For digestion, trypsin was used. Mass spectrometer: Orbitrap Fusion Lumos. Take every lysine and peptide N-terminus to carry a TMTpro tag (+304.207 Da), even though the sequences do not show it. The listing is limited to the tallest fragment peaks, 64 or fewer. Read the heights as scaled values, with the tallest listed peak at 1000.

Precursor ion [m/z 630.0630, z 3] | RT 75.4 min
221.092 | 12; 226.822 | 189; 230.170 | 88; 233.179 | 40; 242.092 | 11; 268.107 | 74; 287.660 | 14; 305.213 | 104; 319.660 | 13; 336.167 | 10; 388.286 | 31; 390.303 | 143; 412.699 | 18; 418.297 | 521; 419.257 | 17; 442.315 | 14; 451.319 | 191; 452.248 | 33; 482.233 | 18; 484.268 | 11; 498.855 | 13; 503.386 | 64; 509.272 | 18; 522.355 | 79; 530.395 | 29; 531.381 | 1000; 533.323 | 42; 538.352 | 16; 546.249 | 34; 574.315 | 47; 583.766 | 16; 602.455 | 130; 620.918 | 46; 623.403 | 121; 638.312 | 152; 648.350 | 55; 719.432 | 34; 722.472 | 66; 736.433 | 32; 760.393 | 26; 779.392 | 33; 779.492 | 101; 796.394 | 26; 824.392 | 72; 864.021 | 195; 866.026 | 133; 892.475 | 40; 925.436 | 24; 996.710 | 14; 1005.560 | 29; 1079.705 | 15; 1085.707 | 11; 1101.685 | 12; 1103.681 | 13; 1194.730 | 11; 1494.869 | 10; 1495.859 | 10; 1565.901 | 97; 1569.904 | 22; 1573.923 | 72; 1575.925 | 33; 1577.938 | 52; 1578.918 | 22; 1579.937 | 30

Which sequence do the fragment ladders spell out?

Taking the precursor at m/z 630.0630 with its charge of 3+, we get a neutral mass of 1887.167 Da.

Series: b; read from: N-terminus; start: a proton (1.007):
b1 418.297: +417.290 = L/I with the terminal +304.21
b2 533.323: +115.026 = D
b3 648.350: +115.027 = D
b4 779.392: +131.042 = M
b5 892.475: +113.083 = L/I
b6 1005.560: +113.085 = L/I
The gap from the last b ion to the whole peptide (MH+, less water) is 864.60, which corresponds to maybe K(+304.21) + K(+304.21)

Reading, N- to C-terminus: LDDMLL[gap 864.60] (unresolved stretches are given as masses). L stands for leucine or isoleucine, which have the same mass.

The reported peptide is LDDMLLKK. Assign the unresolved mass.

K[+304.2071]K[+304.2071] weighs 864.604, for the gap of 864.60.
The peptide's calculated mass is 1887.168 Da.

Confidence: 99%
Matched peaks:
cleaved tag	305.213
a1	390.303
b1	418.297
y2 2+	442.315
y1	451.319
y3 2+	498.855
b2	533.323
y5 2+	620.918
b3	648.350
b7 2+	719.432
b4	779.392
b5	892.475
y3	996.710
b6	1005.560
Probable co-eluting peptide: M[+15.9949]GEWTWGVTAK (3+, m/z 630.67): b2 509.272, y2 522.355, y3 623.403, b3 638.312, y4 722.472, y5 779.492, b4 824.392, b5 925.436